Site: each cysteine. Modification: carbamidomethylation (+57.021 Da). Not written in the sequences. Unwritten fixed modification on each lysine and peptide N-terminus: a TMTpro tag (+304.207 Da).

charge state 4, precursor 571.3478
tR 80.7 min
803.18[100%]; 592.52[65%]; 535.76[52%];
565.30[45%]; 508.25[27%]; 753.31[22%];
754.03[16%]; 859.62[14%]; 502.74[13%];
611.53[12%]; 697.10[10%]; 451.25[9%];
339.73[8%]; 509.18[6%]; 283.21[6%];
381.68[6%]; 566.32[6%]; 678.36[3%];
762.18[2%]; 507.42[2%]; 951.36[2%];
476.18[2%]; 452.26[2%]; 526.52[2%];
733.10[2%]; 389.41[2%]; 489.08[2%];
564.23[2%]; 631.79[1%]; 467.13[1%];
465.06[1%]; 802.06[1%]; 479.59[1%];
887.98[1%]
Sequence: IEDGVPQHLVLVLGGK
Certainty: 0.90
Close rivals: nothing close
Modified residues: only the fixed ones | Molecular formula: C92[13C]14H178N22[15N]4O28 | Calculated monoisotopic mass: 2281.3655 Da | Bond coverage: 6 of 15 | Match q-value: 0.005 | Protein's organism: Homo sapiens
What each peak is: 283.21 [y3++]; 339.73 [y4++]; 451.25 [y1+]; 452.26 [y1+ 13C]; 508.25 [y2+]; 509.18 [y2+ 13C]; 565.30 [y3+]; 566.32 [y3+ 13C]; 678.36 [y4+]; 697.10 [b10++]; 753.31 [b11++]; 803.18 [b12++]; 859.62 [b13++ or y14-H2O++]

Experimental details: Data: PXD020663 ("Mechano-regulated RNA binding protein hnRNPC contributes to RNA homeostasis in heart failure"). In terms of species, the sample is from Homo sapiens. The proteins were cleaved with trypsin. Instrument and fragmentation method: Orbitrap Fusion Lumos, CID. Fragment tolerance: 0.5 m/z.